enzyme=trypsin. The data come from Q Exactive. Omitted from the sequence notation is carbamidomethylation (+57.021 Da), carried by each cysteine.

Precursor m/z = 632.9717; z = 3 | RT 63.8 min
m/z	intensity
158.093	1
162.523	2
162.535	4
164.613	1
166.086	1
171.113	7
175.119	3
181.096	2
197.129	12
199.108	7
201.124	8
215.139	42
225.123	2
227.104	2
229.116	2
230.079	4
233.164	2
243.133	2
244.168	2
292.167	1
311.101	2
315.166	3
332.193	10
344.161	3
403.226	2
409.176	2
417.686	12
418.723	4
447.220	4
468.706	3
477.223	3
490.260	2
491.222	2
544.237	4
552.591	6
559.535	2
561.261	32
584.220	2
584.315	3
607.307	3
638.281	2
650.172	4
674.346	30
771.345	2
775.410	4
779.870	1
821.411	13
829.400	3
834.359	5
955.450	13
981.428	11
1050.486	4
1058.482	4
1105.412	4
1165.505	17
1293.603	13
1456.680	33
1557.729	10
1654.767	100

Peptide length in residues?
It contains 16 residues.

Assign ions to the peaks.
1654.77  y_14
215.14  a_2
1456.68  y_12
561.26  y_5
674.35  y_6
1165.51  y_10
1293.60  y_11
821.41  y_7
332.19  y_3
1557.73  y_13
199.11  int(PT)
171.11  int(PT-CO)
447.22  y_4
1058.48  b_9-H2O
544.24  y_5-NH3
1050.49  y_9
230.08  int(DN)
829.40  b_7-H2O
315.17  y_3-NH3
243.13  b_2
225.12  b_2-H2O
181.10  int(PT-H2O)
292.17  int(YK)

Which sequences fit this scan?
ELPTYKDNDFINDGQK
Match confidence: very strong
Alternative assignments: n/a

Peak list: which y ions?
y3, y4, y5, y6, y7, y9, y10, y11, y12, y13 and y14.

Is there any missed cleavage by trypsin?
The chain stayed uncut after K6, which makes 1.

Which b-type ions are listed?
b2.